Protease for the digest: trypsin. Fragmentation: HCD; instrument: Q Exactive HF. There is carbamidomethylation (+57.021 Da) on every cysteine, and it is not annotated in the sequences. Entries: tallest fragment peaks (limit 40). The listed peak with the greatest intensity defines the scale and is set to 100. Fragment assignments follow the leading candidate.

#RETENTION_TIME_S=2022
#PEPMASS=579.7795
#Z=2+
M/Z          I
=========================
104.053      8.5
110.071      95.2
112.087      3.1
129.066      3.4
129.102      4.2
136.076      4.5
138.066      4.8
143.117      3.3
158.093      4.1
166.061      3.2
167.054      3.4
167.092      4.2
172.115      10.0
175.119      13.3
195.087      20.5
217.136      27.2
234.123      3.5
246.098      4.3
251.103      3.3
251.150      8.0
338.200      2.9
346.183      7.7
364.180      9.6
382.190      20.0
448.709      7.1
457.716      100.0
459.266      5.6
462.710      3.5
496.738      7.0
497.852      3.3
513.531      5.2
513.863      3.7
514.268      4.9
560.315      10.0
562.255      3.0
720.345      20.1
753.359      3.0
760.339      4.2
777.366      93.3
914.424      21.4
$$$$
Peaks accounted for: [(175.12, "y1"), (346.18, "y3"), (459.27, "y4"), (560.32, "y5"), (720.35, "y6"), (777.37, "y7"), (914.42, "y8"), (457.72, "y8 2+"), (382.19, "b3"), (158.09, "y1-NH3"), (760.34, "y7-NH3"), (448.71, "y8-H2O 2+"), (364.18, "b3-H2O"), (217.14, "a2"), (167.09, "HG-CO internal"), (195.09, "HG internal"), (251.15, "LH internal"), (104.05, "M immonium"), (110.07, "H immonium"), (112.09, "R-NH3 immonium")]
Suggested sequence: MLHGCTIGNR (prob. 0.99)
Modifications: only the fixed ones
Calculated mass: 1157.5434 Da
Order not shown by the fragments: M1-L2, G8-N9